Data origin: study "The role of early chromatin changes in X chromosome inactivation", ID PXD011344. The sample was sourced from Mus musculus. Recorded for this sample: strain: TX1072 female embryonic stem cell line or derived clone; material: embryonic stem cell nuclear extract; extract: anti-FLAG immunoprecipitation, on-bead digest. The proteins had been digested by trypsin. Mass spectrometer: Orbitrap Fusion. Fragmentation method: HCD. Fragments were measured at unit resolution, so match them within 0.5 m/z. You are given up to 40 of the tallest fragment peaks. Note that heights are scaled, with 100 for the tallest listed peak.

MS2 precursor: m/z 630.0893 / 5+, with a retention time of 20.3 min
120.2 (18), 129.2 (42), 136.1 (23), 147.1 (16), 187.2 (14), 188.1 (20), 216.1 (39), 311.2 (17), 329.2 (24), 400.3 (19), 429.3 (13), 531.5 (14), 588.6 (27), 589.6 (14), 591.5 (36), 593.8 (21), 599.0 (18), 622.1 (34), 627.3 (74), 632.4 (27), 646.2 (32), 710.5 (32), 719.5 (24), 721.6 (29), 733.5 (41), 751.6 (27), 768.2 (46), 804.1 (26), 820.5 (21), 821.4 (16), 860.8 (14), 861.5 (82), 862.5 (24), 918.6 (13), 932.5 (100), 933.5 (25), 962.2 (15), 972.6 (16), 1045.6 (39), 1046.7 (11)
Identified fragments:
120.2  Imm-F
129.2  y1-H2O
136.1  Imm-Y
147.1  y1
329.2  y3-NH3
400.3  y8^2+
588.6  y11^2+
646.2  y12^2+
710.5  y13^2+
768.2  y14^2+
820.5  b7
860.8  y16^2+
918.6  y17^2+
962.2  y18^2+
Suggested sequence: KVVDYSQFQESDDADEDYGRDSGPPAKK
Assignment confidence: very likely
Chemical formula: C134H200N36O52 | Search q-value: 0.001